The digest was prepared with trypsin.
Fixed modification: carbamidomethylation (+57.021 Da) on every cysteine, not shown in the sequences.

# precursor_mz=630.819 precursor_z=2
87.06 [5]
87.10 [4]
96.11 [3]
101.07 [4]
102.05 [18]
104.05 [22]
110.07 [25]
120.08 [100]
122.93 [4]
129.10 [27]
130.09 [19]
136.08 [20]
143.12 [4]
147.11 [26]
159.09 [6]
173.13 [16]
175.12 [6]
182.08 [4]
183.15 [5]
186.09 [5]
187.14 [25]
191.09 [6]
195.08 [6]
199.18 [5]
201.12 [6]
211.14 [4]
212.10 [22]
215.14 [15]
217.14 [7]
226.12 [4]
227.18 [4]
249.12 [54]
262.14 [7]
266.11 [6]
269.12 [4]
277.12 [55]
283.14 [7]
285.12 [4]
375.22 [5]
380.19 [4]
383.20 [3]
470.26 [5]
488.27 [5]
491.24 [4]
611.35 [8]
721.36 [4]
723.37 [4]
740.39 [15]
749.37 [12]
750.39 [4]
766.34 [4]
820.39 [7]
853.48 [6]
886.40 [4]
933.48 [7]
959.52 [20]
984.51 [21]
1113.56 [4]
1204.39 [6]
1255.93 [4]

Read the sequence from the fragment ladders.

Since the precursor at m/z 630.819 has charge 2+, its neutral mass is 1259.623 Da.

y series (read from the C-terminus; start 19.018, water plus a proton):
y1 147.11: +128.09 = K
y2 262.14: +115.03 = D
y3 375.22: +113.08 = L/I
y5 611.35: +236.13 = a gap that fits H + V (order open)
y6 740.39: +129.04 = E
y7 853.48: +113.09 = L/I
y8 984.51: +131.03 = M
y9 1113.56: +129.05 = E
Delta mass, final y ion to intact peptide (MH+): 147.07 = F

From a start of one proton (1.007), the b ions read from the N-terminal end:
b2 277.12: +276.11 = a gap that fits E + F (order open)
b? 886.40: +609.28 = an open gap
From the final b ion to the whole peptide (MH+ minus water): 356.22 = an open gap

From these steps alone: FEMLE<gap 236.13>LDK. L = Leu or Ile.

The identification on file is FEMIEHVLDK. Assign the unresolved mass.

236.13 = HV (calculated 236.127)
The peptide's calculated mass is 1259.622 Da.

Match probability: 99%
Matched peaks: 102.05 imm E, 104.05 imm M, 110.07 imm H, 120.08 imm F, 129.10 y1-H2O, 130.09 y1-NH3, 147.11 y1, 249.12 a2, 262.14 y2, 277.12 b2, 375.22 y3, 380.19 int. IEH, 491.24 b8-H2O 2+, 611.35 y5, 723.37 y6-NH3, 740.39 y6, 853.48 y7, 886.40 b7, 984.51 y8, 1113.56 y9